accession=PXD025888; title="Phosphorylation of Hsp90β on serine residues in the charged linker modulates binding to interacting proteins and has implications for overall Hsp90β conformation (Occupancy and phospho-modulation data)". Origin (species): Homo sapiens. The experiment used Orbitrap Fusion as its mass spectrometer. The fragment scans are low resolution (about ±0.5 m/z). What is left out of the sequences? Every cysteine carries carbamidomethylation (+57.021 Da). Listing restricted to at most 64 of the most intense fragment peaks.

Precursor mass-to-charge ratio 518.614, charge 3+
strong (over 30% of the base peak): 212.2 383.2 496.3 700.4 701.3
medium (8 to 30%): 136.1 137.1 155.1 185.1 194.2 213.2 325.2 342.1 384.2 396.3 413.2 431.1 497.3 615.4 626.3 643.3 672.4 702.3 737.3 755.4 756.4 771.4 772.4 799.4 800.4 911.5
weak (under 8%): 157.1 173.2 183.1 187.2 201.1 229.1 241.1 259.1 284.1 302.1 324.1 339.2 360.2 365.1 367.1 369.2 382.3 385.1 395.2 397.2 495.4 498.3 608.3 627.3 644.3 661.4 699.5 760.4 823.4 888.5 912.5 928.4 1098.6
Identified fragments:
155.1,y(1) +K(+8)
212.2,y(2) +G
325.2,y(3) +I
396.3,y(4) +A
497.3,y(5) +T
626.3,y(6) +E
755.4,y(7) +E
911.5,y(9) +GV
383.2,b(3) +R(+10)TD
496.3,b(4) +I
643.3,b(5) +F
799.4,b(7) +GV
928.4,b(8) +E
137.1,y(1)-H2O
194.2,y(2)-H2O
608.3,y(6)-H2O
737.3,y(7)-H2O
369.2,y(7)-H2O 2+
365.1,b(3)-H2O
615.4,b(11) 2+ or a(5)
700.4,b(6) or b(13) 2+
384.2,b(3) iso1
397.2,y(4) iso1
498.3,y(5) iso1
627.3,y(6) iso1
644.3,b(5) iso1
756.4,y(7) iso1
800.4,b(7) iso1
912.5,y(9) iso1
Peptide call: R(+10)TDIFGVEETAIGK(+8) (99%)
Modifications: a heavy SILAC label on R1 and a heavy SILAC label on K14
Chemical formula: C55[13C]12H110N12[15N]6O23
Calculated mass: 1552.8216 Da
Bond coverage: 10 of 13
Species: Homo sapiens
Observed mass: 1552.820 Da